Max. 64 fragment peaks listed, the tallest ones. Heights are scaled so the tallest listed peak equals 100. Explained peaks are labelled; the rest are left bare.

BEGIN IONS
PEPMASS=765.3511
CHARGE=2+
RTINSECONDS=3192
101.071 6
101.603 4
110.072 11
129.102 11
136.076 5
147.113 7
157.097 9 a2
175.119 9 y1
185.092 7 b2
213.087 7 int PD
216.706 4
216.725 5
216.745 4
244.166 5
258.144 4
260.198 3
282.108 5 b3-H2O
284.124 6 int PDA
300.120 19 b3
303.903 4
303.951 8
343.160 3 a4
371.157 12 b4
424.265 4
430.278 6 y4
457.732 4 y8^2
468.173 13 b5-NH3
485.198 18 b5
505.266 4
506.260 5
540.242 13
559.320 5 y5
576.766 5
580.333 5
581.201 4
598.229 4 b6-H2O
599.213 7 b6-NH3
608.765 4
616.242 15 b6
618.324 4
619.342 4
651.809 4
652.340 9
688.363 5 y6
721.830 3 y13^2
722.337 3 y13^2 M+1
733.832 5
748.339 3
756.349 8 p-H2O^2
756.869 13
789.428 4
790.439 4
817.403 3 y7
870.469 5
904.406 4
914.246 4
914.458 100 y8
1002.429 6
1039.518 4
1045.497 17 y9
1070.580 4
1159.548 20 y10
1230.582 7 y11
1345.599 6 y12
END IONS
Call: SPDANMPEEEGVVR, high
Calculated mass: 1528.6828 Da; Error: +3.2 ppm; Intensity explained: 62%; Cleavages seen: 11 of 13; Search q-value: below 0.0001; Protein: CapZ-interacting protein (Rcsd1, Q3UZA1); Organism: Mus musculus

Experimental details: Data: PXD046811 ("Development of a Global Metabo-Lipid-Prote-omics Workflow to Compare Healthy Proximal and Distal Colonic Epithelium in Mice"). Origin (species): Mus musculus. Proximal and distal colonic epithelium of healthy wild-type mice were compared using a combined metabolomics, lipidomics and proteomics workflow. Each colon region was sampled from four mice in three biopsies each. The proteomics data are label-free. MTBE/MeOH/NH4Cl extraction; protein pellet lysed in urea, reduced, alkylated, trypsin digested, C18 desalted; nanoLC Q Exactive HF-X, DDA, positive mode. Recorded for this sample: genotype: wild type; health: healthy. Digestion enzyme: trypsin. MS2 spectra: HCD, acquired on Q Exactive HF-X.